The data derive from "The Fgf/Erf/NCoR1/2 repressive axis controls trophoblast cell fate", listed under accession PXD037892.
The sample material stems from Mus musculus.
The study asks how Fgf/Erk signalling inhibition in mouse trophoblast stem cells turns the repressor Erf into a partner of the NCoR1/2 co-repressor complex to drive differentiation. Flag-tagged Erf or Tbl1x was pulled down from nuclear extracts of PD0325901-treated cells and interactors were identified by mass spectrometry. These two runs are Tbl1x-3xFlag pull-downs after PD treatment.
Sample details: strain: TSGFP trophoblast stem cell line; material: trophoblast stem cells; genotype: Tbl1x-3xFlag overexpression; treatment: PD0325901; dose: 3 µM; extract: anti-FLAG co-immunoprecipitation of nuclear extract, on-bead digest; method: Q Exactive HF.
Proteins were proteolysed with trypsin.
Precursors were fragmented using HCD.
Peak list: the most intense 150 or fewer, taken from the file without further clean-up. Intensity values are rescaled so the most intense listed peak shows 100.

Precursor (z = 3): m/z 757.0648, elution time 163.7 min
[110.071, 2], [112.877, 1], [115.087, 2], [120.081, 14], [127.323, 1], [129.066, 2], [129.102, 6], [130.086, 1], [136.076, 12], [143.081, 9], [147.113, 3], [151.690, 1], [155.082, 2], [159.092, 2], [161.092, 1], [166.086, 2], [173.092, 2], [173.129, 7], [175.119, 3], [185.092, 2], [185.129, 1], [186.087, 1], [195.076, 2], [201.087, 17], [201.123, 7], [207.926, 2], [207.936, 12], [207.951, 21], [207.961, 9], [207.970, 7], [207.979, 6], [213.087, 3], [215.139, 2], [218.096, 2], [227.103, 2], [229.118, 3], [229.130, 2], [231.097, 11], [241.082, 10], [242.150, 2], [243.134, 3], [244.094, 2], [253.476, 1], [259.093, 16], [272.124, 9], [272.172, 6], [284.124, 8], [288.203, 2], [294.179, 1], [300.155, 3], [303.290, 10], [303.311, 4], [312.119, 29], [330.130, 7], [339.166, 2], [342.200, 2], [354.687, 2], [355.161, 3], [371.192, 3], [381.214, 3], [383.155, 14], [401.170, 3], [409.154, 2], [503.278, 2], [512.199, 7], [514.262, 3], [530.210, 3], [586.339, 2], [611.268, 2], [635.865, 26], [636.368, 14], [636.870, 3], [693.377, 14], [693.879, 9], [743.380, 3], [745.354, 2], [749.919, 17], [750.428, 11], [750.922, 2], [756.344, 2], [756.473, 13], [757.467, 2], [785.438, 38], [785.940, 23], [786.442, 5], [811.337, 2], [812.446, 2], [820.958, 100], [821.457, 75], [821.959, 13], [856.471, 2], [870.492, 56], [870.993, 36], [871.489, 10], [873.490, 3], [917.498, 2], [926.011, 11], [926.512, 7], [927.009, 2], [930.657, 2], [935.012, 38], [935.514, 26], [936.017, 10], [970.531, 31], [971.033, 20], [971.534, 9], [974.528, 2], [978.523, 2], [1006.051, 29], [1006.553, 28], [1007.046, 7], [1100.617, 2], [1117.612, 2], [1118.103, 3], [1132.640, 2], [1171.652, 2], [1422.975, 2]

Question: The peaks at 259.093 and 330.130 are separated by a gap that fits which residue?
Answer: Observed difference: 71.037. Matching residue: alanine (A). Residue mass: 71.037.

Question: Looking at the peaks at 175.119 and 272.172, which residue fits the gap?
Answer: The spacing comes out at 97.053. That corresponds to proline (P), residue mass 97.053.

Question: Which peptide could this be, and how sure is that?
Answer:
#1 EEAAEVAALDVANIISSTGRPR (secure)

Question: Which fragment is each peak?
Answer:
175.119 → y1
272.172 → y2
586.339 → y5
873.490 → y8
1100.617 → y10
1171.652 → y11
635.865 → y12^2+
693.377 → y13^2+
749.919 → y14^2+
785.438 → y15^2+
820.958 → y16^2+
870.492 → y17^2+
935.012 → y18^2+
970.531 → y19^2+
1006.051 → y20^2+
259.093 → b2
330.130 → b3
401.170 → b4
530.210 → b5
743.380 → y7-NH3
856.471 → y8-NH3
812.446 → y16-NH3^2+
926.011 → y18-H2O^2+
241.082 → b2-H2O
312.119 → b3-H2O
383.155 → b4-H2O
512.199 → b5-H2O
611.268 → b6-H2O
231.097 → a2
115.087 → internal-AA-CO
143.081 → internal-AA
173.092 → internal-EA-CO
173.129 → internal-IS-CO
185.129 → internal-AL
186.087 → internal-AN
201.087 → internal-EA
201.123 → internal-IS
229.118 → internal-EV
242.150 → internal-VAA
272.124 → internal-EAA
300.155 → internal-AEV
371.192 → internal-AAEV
636.368 → y12^2+ isotope
636.870 → y12^2+ 2nd isotope
693.879 → y13^2+ isotope
785.940 → y15^2+ isotope
786.442 → y15^2+ 2nd isotope
821.457 → y16^2+ isotope
821.959 → y16^2+ 2nd isotope
870.993 → y17^2+ isotope
871.489 → y17^2+ 2nd isotope
926.512 → y18-H2O^2+ isotope
927.009 → y18-H2O^2+ 2nd isotope
935.514 → y18^2+ isotope
936.017 → y18^2+ 2nd isotope
971.033 → y19^2+ isotope
971.534 → y19^2+ 2nd isotope
1006.553 → y20^2+ isotope
1007.046 → y20^2+ 2nd isotope

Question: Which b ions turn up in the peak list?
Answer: b2, b3, b4 and b5.

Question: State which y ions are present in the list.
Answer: y1, y2, y5, y8, y10, y11, y12, y13, y14, y15, y16, y17, y18, y19 and y20.

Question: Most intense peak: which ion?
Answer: You are looking at y16^2+ at m/z 820.958, which corresponds to the last 16 residues (AALDVANIISSTGRPR), charge 2+.